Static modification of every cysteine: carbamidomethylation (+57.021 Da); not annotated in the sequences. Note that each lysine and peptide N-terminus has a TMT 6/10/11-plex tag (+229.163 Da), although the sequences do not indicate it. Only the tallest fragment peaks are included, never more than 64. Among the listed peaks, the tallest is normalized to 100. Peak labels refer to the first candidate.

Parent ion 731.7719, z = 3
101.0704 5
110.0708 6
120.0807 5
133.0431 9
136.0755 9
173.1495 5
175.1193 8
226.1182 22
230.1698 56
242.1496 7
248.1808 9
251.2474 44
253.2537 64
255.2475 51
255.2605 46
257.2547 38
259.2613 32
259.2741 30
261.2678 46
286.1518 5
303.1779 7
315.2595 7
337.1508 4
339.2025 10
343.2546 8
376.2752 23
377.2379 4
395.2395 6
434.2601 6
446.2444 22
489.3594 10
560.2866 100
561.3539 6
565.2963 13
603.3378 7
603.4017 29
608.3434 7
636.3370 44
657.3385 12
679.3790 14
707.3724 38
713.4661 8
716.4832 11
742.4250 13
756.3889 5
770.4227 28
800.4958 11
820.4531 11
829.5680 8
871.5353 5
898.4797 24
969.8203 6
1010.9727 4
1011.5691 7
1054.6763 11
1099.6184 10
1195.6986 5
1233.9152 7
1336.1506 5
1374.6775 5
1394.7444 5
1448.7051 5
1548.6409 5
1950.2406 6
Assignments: 101.0704 -> imm(Q); 230.1698 -> intact tag; 339.2025 -> internal PIQ; 376.2752 -> y1+; 446.2444 -> b2+; 489.3594 -> y2+; 560.2866 -> b3+; 603.4017 -> y3+; 657.3385 -> b4+; 716.4832 -> y4+; 742.4250 -> a5+; 770.4227 -> b5+; 829.5680 -> y5+; 898.4797 -> b6+; 1011.5691 -> b7+; 1054.6763 -> y7+
Call: TDNPIQLQPQLINLK, high, 99%
Monoisotopic mass: 2192.2934 Da
Explained intensity: 34%
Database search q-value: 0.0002
Protein: Integrin beta (MGAL_10B081460, A0A8B6DS00)
Location: 101-115
Taxon: Mytilus galloprovincialis

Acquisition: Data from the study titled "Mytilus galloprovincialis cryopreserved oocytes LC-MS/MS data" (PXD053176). The sample was prepared from Mytilus galloprovincialis. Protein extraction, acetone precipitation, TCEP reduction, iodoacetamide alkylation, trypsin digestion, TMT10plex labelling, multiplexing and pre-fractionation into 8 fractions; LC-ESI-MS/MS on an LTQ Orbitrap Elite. Experimental condition: material: oocytes; multiplexed conditions: seawater control, DMSO 1.5 M, ethylene glycol 1.5 M, each cryoprotectant with flash freezing or monitored slow freezing; fraction: 7. The digest was prepared with trypsin. Spectra were acquired on LTQ Orbitrap Elite.